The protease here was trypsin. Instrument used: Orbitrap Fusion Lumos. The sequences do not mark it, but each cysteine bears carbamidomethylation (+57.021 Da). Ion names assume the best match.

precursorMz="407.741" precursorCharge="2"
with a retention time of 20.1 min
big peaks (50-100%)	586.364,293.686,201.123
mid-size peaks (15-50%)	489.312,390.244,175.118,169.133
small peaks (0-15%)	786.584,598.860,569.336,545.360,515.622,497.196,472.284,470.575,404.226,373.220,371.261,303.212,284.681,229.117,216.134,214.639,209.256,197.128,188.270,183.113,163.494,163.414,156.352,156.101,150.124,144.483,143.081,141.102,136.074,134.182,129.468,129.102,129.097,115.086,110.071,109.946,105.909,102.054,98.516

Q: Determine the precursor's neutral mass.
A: Applying (m/z − 1.00728) × 2 yields 813.467 Da.

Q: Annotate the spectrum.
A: 175.118 -> y1+; 303.212 -> y2+; 390.244 -> y3+; 489.312 -> y4+; 586.364 -> y5+; 293.686 -> y5++; 229.117 -> b2+; 373.220 -> y3-NH3+; 472.284 -> y4-NH3+; 569.336 -> y5-NH3+; 284.681 -> y5-H2O++; 201.123 -> a2+; 169.133 -> int. PV-CO; 197.128 -> int. PV; 216.134 -> int. SK

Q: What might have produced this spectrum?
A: DIPVSKR [firm, 99%]

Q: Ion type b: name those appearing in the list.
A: b2.

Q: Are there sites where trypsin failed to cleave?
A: The enzyme failed to cut after K6, giving a count of 1.